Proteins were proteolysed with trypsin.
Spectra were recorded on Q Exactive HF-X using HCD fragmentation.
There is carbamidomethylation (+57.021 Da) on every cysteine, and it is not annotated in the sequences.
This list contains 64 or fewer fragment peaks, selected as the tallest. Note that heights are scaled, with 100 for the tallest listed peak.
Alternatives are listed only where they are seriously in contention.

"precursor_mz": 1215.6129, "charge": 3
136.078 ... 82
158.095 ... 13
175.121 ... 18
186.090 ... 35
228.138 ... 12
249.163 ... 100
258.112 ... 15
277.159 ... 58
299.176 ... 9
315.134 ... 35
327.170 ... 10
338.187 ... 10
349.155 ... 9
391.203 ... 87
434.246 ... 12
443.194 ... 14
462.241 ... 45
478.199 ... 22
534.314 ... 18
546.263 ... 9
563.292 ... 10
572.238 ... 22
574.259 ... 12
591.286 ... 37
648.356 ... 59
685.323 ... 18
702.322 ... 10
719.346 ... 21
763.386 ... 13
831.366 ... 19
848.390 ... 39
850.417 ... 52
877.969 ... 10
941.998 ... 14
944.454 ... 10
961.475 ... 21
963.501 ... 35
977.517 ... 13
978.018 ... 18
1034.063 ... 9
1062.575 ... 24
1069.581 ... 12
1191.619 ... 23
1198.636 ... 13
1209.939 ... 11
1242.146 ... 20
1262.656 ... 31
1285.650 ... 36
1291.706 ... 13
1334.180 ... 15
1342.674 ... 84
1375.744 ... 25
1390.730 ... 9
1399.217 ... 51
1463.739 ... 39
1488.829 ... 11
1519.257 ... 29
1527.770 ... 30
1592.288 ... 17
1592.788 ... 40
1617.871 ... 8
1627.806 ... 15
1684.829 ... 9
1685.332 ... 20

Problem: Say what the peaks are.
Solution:
  175.121 y1+ +R
  338.187 y2+ +Y
  534.314 y4+ +PV
  648.356 y5+ +N
  763.386 y6+ +D
  850.417 y7+ +S
  963.501 y8+ +I
  1062.575 y9+ +V
  1191.619 y10+ +E
  1262.656 y11+ +A
  1375.744 y12+ +L
  1488.829 y13+ +I
  1617.871 y14+ +E
  877.969 y15++ +H
  941.998 y17++ +GA
  977.517 y18++ +A
  1034.063 y19++ +L
  1069.581 y20++ +A
  1198.636 y22++ +EE
  1242.146 y23++ +S
  1285.650 y24++ +S
  1342.674 y25++ +N
  1399.217 y26++ +I
  1463.739 y27++ +E
  1527.770 y28++ +Q
  1592.288 y29++ +E
  1627.806 y30++ +A
  1684.829 y31++ +N
  277.159 b2+ +YI
  391.203 b3+ +N
  462.241 b4+ +A
  591.286 b5+ +E
  719.346 b6+ +Q
  848.390 b7+ +E
  961.475 b8+ +I
  158.095 y1-NH3+
  1334.180 y25-NH3++
  1519.257 y28-NH3++
  574.259 b5-NH3+
  702.322 b6-NH3+
  831.366 b7-NH3+
  944.454 b8-NH3+
  249.163 a2+
  434.246 a4+
  563.292 a5+
  1209.939 precursor-NH3+++
  186.090 NA internal
  228.138 IN internal
  258.112 EQ internal
  299.176 INA internal
  315.134 NAE internal
  443.194 NAEQ internal
  136.078 Y immonium
  978.018 y18++ 13C
  1592.788 y29++ 13C
  1685.332 y31++ 13C

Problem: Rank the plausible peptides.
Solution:
* YINAEQEINSSEEALAGAHEILAEVISDNPVYR 99%

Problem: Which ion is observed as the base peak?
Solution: Identity of m/z 249.163: a2+ - the first 2 residues (YI), charge 1+, minus CO.

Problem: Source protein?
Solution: RNA helicase transcriptional accessory protein (tex, A0A1D2LP95, Brochothrix thermosphacta), residues 145 to 177.

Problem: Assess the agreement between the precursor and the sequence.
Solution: The calculated m/z equals 1215.5953; accordingly, the error equals +14.4 ppm.